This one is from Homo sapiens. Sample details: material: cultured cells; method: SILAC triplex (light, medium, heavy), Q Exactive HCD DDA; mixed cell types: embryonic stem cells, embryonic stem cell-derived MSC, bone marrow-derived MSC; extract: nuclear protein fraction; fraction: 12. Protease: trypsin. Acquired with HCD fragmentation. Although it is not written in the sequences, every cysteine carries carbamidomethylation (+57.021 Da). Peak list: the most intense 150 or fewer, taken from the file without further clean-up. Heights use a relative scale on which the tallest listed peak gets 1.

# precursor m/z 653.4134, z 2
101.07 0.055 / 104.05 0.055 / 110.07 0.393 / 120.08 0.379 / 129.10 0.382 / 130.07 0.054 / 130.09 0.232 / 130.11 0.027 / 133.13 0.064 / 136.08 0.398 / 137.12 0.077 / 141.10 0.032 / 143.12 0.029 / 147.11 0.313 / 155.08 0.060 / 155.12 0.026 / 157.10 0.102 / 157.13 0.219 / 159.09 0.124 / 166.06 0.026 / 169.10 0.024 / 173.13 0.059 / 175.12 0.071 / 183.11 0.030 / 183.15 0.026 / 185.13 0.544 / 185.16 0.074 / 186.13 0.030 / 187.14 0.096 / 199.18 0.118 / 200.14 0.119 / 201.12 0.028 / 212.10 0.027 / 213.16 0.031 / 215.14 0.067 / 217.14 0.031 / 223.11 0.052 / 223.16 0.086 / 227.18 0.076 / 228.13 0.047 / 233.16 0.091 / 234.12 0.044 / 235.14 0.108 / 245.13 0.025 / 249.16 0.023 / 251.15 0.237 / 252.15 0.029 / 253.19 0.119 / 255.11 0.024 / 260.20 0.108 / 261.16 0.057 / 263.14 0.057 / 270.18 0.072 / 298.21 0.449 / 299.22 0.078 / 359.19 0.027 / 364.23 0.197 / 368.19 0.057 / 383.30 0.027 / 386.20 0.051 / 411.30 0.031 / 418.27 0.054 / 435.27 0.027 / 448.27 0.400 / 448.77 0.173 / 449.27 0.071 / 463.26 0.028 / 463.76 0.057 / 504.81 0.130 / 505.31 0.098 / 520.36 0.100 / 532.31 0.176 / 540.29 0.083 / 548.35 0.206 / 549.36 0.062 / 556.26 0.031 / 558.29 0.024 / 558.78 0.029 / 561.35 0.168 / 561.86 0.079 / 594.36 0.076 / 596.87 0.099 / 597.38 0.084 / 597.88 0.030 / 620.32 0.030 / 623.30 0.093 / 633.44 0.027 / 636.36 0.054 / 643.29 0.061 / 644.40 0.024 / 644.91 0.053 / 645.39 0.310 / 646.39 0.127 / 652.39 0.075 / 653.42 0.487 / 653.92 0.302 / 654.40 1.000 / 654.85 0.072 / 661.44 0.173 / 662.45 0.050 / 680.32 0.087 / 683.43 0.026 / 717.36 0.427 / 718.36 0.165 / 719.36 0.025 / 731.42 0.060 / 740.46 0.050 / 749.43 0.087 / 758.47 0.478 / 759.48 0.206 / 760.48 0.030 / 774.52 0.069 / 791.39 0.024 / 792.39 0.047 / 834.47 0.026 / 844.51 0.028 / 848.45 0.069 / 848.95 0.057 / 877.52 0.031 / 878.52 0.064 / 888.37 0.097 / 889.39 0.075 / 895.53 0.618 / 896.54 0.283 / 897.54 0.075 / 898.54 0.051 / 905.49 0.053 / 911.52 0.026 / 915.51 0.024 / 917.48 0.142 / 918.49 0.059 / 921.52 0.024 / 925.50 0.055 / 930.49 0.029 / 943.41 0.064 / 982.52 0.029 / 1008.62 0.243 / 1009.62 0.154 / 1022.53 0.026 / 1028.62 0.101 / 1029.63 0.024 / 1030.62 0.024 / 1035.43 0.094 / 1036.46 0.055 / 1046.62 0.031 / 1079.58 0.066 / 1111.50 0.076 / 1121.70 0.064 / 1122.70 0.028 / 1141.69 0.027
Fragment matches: 147.11 [y1], 260.20 [y2], 418.27 [y4], 532.31 [y5], 645.39 [y6], 758.47 [y7], 895.53 [y8], 448.27 [y8++], 1008.62 [y9], 504.81 [y9++], 1121.70 [y10], 561.35 [y10++], 596.87 [y11++], 185.13 [b2], 298.21 [b3], 411.30 [b4], 548.35 [b5], 661.44 [b6], 774.52 [b7], 1046.62 [b10], 129.10 [y1-H2O], 130.09 [y1-NH3], 740.46 [y7-H2O], 877.52 [y8-H2O], 1028.62 [b10-H2O], 157.13 [a2], 383.30 [a4], 520.36 [a5], 633.44 [a6], 644.40 [precursor-H2O++], 653.42 [precursor++], 187.14 [internal-TI-CO], 199.18 [internal-IL-CO], 200.14 [internal-IN-CO], 215.14 [internal-TI], 223.16 [internal-LH-CO], 227.18 [internal-IL], 228.13 [internal-IN], 251.15 [internal-LH], 364.23 [internal-ILH], 386.20 [internal-INGT], 110.07 [imm. H], 130.11 [y1-H2O isotope], 186.13 [b2 isotope], 252.15 [internal-LH isotope], 299.22 [b3 isotope], 448.77 [y8++ isotope], 449.27 [y8++ 2nd isotope], 505.31 [y9++ isotope], 549.36 [b5 isotope], 561.86 [y10++ isotope], 597.38 [y11++ isotope], 597.88 [y11++ 2nd isotope], 646.39 [y6 isotope], 653.92 [precursor++ isotope], 759.48 [y7 isotope], 760.48 [y7 2nd isotope], 896.54 [y8 isotope], 897.54 [y8 2nd isotope], 898.54 [y8 3rd isotope], 1009.62 [y9 isotope], 1029.63 [b10-H2O isotope], 1030.62 [b10-H2O 2nd isotope], 1122.70 [y10 isotope]
Proposed peptide: LAILHLINGTIK
Match probability: 99%
Calculated monoisotopic mass: 1304.8180 Da
Explained intensity: 60%
Bond coverage: 10 of 11